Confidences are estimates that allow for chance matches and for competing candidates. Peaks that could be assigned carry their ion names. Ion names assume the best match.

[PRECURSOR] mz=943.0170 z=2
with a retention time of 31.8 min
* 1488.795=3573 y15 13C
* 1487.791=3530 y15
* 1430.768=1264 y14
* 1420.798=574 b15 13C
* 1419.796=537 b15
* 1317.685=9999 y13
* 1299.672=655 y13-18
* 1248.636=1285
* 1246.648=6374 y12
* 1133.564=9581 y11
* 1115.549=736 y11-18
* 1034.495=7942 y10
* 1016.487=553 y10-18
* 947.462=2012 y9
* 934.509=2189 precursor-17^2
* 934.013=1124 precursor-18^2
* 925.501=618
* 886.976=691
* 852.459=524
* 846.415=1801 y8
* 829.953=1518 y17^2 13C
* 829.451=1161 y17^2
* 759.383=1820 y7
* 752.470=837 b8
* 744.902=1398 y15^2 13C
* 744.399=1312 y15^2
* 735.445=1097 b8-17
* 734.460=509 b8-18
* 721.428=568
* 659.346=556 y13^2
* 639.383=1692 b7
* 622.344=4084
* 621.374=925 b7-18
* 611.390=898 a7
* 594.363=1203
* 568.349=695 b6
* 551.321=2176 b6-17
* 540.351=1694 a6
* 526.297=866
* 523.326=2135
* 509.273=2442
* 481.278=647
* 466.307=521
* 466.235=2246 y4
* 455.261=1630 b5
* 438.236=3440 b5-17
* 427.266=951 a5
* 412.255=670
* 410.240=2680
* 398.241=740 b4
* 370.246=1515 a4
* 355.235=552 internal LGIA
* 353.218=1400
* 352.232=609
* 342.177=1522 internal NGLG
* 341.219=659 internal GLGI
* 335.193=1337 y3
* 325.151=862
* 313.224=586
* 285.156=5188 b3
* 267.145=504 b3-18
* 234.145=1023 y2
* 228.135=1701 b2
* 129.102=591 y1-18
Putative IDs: {"LNGLGIAIVSTSHGVMTSK": "99%"}
Modifications: none | Elemental formula: C81H141N23O26S | Protein match: Small ribosomal subunit protein uS8 (rpsH, F0RF06) | Location: 98-116 | Protein's organism: Cellulophaga lytica | Precursor neutral mass: 1884.019 Da | Cleavage: one end was not made by the enzyme | Order not fixed by the main ion series: L1-N2, H13-V15, S18-K19

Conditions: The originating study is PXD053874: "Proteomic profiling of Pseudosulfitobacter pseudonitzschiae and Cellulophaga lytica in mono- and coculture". Organisms in this study: Cellulophaga lytica and Pseudosulfitobacter pseudonitzschiae. Experimental condition: material: cells from agar colonies; medium: RMAR agar (1.2% agar). Cleavage enzyme: trypsin. The fragmentation method was HCD, and the measurements were made on Orbitrap Exploris 480.